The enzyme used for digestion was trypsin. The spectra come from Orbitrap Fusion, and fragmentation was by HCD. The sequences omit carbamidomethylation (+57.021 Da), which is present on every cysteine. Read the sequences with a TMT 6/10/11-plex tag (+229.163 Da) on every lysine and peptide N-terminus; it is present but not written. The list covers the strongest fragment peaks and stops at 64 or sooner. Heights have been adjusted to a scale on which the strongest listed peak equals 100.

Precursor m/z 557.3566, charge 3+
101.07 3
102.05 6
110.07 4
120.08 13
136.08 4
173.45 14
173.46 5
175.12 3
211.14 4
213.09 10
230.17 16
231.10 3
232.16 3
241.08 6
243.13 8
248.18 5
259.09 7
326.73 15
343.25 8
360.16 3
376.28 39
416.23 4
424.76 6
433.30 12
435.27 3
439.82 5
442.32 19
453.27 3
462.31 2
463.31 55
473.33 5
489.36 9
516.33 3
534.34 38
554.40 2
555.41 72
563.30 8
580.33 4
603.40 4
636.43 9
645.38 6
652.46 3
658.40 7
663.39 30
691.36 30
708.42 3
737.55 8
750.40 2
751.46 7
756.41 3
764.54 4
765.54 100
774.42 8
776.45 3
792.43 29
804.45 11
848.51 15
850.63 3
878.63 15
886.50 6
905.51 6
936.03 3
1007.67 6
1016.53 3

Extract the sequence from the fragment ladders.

Taking the precursor at m/z 557.3566 with its charge of 3+, we get a neutral mass of 1669.048 Da.

y series, reading in from the C-terminus, initial value water plus a proton (19.018):
y1 376.28: +357.26 = K(+229.16)
y2 463.31: +87.03 = S
y3 534.34: +71.03 = A
y4 663.39: +129.05 = E
y5 792.43: +129.04 = E
y6 905.51: +113.08 = L/I
Gap from the last y ion to MH+: 764.55 = a gap (residues unknown)

Take a proton (1.007) as the start and read the b series from the N-terminus:
b1 343.25: +342.24 = L/I with the terminal +229.16
b2 442.32: +99.07 = V
b3 555.41: +113.09 = L/I
b4 652.46: +97.05 = P
b5 765.54: +113.08 = L/I
b6 878.63: +113.09 = L/I
b7 1007.67: +129.04 = E

The spectrum is assigned to IVIPLIEEASK, calculated mass 1669.043 Da. Telling L from I takes more than these masses.

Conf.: near certain, 99%
Fragment assignments:
| m/z | ion |
|---|---|
| 102.05 | E immonium |
| 211.14 | int IP |
| 230.17 | cleaved tag |
| 231.10 | int EE-CO |
| 232.16 | y2^2 |
| 241.08 | int EE-H2O |
| 243.13 | int IE |
| 259.09 | int EE |
| 343.25 | b1 |
| 376.28 | y1 |
| 442.32 | b2 |
| 453.27 | int PLIE |
| 463.31 | y2 |
| 516.33 | y3-H2O |
| 534.34 | y3 |
| 555.41 | b3 |
| 645.38 | y4-H2O |
| 652.46 | b4 |
| 663.39 | y4 |
| 737.55 | a5 |
| 765.54 | b5 |
| 774.42 | y5-H2O |
| 792.43 | y5 |
| 850.63 | a6 |
| 878.63 | b6 |
| 905.51 | y6 |
| 1007.67 | b7 |